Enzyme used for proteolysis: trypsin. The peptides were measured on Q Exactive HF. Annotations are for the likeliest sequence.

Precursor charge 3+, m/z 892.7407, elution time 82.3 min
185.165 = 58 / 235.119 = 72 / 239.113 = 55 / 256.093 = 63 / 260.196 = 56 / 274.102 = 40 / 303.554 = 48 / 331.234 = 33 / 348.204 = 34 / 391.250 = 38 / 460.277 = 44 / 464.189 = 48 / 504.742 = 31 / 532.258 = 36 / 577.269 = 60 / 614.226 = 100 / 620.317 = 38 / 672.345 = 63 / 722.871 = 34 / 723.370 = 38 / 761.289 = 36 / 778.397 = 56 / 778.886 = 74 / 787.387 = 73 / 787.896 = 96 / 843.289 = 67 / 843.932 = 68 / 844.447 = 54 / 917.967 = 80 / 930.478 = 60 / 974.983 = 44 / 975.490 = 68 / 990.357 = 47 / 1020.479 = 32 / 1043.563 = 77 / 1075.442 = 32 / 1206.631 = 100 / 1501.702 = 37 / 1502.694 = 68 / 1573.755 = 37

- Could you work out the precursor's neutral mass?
  A neutral mass of 2675.200 Da follows from (m/z − 1.00728) × 3.

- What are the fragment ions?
  235.119 is int. PH, 239.113 is int. TH, 260.196 is y2, 331.234 is y3, 460.277 is y4, 464.189 is b4, 577.269 is b5, 672.345 is y11++, 722.871 is y12++, 723.370 is y12++ isotope, 761.289 is int. PHLC[+47.9847]DF, 778.397 is y13-H2O++, 778.886 is y13-NH3++, 787.387 is y13++, 787.896 is y13++ isotope, 843.289 is b7, 843.932 is y14++, 930.478 is y8, 974.983 is y16++, 975.490 is y16++ isotope, 990.357 is b8, 1043.563 is y9, 1206.631 is y10, 1573.755 is y13

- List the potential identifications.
  NDPHLC[+47.9847]DFIETHYLNEQVEAIK (0.90)